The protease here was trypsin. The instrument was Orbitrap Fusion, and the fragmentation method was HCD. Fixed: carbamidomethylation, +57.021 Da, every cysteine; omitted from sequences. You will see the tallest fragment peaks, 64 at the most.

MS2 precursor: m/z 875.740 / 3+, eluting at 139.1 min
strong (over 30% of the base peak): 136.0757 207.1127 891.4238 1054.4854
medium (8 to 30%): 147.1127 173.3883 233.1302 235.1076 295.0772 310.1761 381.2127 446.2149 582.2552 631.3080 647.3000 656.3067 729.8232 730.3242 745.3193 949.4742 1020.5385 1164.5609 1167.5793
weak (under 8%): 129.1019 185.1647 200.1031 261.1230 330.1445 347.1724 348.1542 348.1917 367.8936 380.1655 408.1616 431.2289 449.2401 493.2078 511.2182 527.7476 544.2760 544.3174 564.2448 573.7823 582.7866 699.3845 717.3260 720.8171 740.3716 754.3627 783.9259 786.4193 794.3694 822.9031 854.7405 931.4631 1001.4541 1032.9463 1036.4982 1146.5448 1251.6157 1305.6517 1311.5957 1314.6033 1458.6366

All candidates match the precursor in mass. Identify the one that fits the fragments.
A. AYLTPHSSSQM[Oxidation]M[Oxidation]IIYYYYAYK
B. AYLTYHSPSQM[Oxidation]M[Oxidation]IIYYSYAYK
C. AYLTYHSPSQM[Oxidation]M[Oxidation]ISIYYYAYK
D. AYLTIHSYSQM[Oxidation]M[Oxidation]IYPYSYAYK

Best fit: D

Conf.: 99%
What each peak is: 147.1127: y1 +K, 310.1761: y2 +Y, 381.2127: y3 +A, 544.2760: y4 +Y, 631.3080: y5 +S, 794.3694: y6 +Y, 891.4238: y7 +P, 446.2149: y7^2, 1054.4854: y8 +Y, 527.7476: y8^2, 1167.5793: y9 +I, 1314.6033: y10 +M[Oxidation], 235.1076: b2 +AY, 348.1917: b3 +L, 449.2401: b4 +T, 699.3845: b6 +IH, 786.4193: b7 +S, 949.4742: b8 +Y, 1164.5609: b10 +SQ, 582.7866: b10^2, 1311.5957: b11 +M[Oxidation], 656.3067: b11^2, 1458.6366: b12 +M[Oxidation], 729.8232: b12^2, 129.1019: y1-H2O, 431.2289: b4-H2O, 544.3174: b5-H2O, 931.4631: b8-H2O, 573.7823: b10-H2O^2, 647.3000: b11-H2O^2, 720.8171: b12-H2O^2, 207.1127: a2, 233.1302: YP-CO internal, 261.1230: YP internal, 295.0772: M[Oxidation]M[Oxidation] internal, 330.1445: PYS-H2O internal, 348.1542: PYS internal, 408.1616: M[Oxidation]M[Oxidation]I internal, 511.2182: YPYS internal, 582.2552: PYSYA internal, 745.3193: PYSYAY internal, 136.0757: immonium Y, 730.3242: b12^2 M+1